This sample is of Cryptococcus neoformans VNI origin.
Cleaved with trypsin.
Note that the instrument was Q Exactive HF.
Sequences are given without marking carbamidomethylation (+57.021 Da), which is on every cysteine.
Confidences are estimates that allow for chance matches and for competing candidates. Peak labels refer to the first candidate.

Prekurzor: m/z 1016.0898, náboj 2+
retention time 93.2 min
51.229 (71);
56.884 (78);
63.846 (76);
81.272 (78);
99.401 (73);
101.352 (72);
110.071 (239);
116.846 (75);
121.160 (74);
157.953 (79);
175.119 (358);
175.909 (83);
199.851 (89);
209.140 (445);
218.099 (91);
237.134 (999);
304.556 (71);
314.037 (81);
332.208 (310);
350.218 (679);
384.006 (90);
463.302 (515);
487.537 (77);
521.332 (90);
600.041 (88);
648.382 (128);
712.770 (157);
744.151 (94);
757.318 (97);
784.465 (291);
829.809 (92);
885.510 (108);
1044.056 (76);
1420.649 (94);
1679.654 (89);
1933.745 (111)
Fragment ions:
* 175.119 = y1 +R
* 784.465 = y8
* 885.510 = y9 +T
* 237.134 = b2 +HV
* 350.218 = b3 +I
* 463.302 = b4 +L
* 648.382 = b6 +GQ
* 332.208 = b3-H2O
* 209.140 = a2
* 110.071 = Imm-H
Candidate peptides:
1. HVILGQNAILSTPAGSALIR (confidence 90%)
Mods: none | Calculated mass: 2030.1637 Da | Mass error: +0.7 ppm | Share of listed intensity explained: 64% | Backbone bonds with an ion: 7 of 19 | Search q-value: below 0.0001 | Measured neutral mass: 2030.165 Da | Residues the ladder does not order: H1-V2, G5-Q6, N7-S11, P13-I19